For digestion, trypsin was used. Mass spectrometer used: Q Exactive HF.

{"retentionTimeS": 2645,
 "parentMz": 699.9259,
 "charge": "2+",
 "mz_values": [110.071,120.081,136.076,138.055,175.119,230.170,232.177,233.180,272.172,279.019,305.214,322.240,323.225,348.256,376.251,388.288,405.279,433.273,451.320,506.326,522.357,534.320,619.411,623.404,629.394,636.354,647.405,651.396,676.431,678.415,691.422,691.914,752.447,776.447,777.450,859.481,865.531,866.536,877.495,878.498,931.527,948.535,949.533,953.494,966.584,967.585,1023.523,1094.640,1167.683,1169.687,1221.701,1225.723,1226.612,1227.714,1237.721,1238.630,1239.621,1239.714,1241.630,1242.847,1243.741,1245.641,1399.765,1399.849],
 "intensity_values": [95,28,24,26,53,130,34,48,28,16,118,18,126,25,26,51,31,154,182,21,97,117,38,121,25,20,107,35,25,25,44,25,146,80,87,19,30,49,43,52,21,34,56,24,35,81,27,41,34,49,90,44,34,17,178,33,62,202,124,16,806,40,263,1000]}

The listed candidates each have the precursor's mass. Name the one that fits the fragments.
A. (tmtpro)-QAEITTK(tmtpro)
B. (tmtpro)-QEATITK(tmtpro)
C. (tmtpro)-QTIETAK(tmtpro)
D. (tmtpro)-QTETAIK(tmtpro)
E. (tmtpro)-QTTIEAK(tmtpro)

Answer: C
Series b and y, matched ions: 4 for A, 4 for B, 12 for C, 6 for D and 9 for E.

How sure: very strong
Annotation: 305.214 is whole tag; 405.279 is a_1; 433.273 is b_1; 451.320 is y_1; 506.326 is a_2; 522.357 is y_2; 534.320 is b_2; 619.411 is a_3; 623.404 is y_3; 629.394 is b_3-H2O; 647.405 is b_3; 752.447 is y_4; 776.447 is b_4; 859.481 is b_5-H2O; 865.531 is y_5; 877.495 is b_5; 948.535 is b_6; 966.584 is y_6